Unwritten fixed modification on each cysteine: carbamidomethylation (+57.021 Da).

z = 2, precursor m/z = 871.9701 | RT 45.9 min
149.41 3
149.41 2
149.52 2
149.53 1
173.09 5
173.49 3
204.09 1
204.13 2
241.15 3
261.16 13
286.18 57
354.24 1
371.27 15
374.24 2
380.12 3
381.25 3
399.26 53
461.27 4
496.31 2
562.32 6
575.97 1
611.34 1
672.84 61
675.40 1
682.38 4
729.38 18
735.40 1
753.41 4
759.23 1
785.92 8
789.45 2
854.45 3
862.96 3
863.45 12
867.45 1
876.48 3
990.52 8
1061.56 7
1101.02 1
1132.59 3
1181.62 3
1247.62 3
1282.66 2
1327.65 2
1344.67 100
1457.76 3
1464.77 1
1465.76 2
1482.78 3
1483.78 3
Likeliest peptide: TALLPDAANSNITSIGGK (confident)
Molecular formula: C74H127N21O27
Calculated monoisotopic mass: 1741.9210 Da
Order taken from the database: T1-A2, G17-K18
Identified fragments:
1344.67: y14+
672.84: y14++
286.18: b3+
399.26: b4+
729.38: y15++
371.27: a4+
261.16: y3+
863.45: prec-NH3++
785.92: y16++
990.52: y10+
1061.56: y11+
562.32: y6+
173.09: b2+
753.41: b8+
682.38: b7+
461.27: y5+
1457.76: y15+
1247.62: y13+
1132.59: y12+
1483.78: b15+ isotope
862.96: prec-H2O++
1181.62: b12+
876.48: y9+
1482.78: b15+
381.25: b4-H2O+
374.24: y4+
789.45: y8+
1465.76: b15-NH3+
204.13: y2+
496.31: b5+
1282.66: b13+
1327.65: y14-NH3+
867.45: b9+
1464.77: b15-H2O+
611.34: b6+
735.40: b8-H2O+
675.40: y7+

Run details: The digesting enzyme was trypsin. The instrument in this experiment was Orbitrap Fusion; ions were fragmented by HCD.